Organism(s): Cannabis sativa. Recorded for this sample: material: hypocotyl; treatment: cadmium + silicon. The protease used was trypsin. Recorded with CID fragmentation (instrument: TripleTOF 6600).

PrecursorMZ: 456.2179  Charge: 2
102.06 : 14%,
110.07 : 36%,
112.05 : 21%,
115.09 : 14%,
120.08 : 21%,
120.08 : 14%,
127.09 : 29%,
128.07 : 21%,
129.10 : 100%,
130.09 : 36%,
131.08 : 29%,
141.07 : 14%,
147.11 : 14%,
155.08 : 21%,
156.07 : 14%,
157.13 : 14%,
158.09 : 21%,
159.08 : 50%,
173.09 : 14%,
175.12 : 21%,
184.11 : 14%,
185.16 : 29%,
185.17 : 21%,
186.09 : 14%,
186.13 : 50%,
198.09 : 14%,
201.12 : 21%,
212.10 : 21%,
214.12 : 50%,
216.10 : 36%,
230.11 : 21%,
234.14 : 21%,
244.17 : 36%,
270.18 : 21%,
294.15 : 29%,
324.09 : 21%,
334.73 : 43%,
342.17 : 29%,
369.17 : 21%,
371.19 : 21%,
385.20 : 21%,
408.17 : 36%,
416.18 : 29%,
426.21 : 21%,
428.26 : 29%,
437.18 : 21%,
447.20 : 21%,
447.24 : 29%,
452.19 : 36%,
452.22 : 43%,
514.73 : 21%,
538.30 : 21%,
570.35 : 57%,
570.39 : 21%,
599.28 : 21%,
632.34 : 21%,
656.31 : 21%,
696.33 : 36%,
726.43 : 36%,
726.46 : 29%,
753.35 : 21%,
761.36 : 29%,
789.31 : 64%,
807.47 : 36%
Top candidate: TGGPFGTM[+15.9949]K
P(correct): 0.99
Calculated monoisotopic mass: 910.4219 Da
Mass error: -0.7 ppm
Backbone bonds with an ion: 6 of 8
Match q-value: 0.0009
Neutral mass: 910.421 Da
Residues whose order the peaks leave open: T1-G2, G6-T7
Assigned peaks: [(129.10, "y1-18"), (130.09, "y1-17"), (141.07, "b2-18"), (147.11, "y1"), (159.08, "b2"), (198.09, "b3-18"), (216.10, "b3"), (294.15, "y2"), (452.22, "y4"), (599.28, "y5"), (632.34, "y6-64"), (696.33, "y6"), (753.35, "y7")]